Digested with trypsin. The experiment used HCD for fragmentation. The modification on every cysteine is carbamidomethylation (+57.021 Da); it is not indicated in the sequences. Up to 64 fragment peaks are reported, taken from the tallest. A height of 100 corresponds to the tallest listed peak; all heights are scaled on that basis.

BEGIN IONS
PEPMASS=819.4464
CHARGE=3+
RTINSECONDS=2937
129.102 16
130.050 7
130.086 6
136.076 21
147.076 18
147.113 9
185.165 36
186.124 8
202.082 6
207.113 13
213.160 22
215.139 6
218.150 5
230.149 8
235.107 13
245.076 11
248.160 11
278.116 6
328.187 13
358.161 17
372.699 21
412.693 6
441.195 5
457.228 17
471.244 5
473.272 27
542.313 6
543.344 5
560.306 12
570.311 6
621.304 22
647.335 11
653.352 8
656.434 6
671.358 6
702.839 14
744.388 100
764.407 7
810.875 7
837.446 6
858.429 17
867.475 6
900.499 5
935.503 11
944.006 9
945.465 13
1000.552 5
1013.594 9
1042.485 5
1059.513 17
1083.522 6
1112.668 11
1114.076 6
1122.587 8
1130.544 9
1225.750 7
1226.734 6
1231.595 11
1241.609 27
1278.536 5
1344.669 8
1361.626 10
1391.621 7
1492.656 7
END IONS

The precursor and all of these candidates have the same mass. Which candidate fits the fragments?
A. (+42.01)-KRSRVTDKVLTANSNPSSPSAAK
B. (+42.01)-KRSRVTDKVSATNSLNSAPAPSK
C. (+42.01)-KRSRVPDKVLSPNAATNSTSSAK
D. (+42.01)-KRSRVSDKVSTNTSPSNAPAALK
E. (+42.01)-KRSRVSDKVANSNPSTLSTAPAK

A. Matches (b and y ions) = 17 for A, 6 for B, 3 for C, 2 for D and 3 for E.

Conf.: 0.99
Identified fragments: 129.102 -> y1-H2O, 130.086 -> y1-NH3, 147.113 -> y1, 185.165 -> VL-CO internal, 202.082 -> NS internal, 213.160 -> VL internal, 215.139 -> LT internal, 218.150 -> y2, 372.699 -> y8 2+, 473.272 -> y5, 560.306 -> y6, 647.335 -> y7, 744.388 -> y8, 858.429 -> y9, 867.475 -> b7-H2O, 944.006 -> y19 2+, 945.465 -> y10, 1013.594 -> b8, 1042.485 -> y11-NH3, 1059.513 -> y11, 1112.668 -> b9, 1130.544 -> y12, 1225.750 -> b10, 1231.595 -> y13, 1344.669 -> y14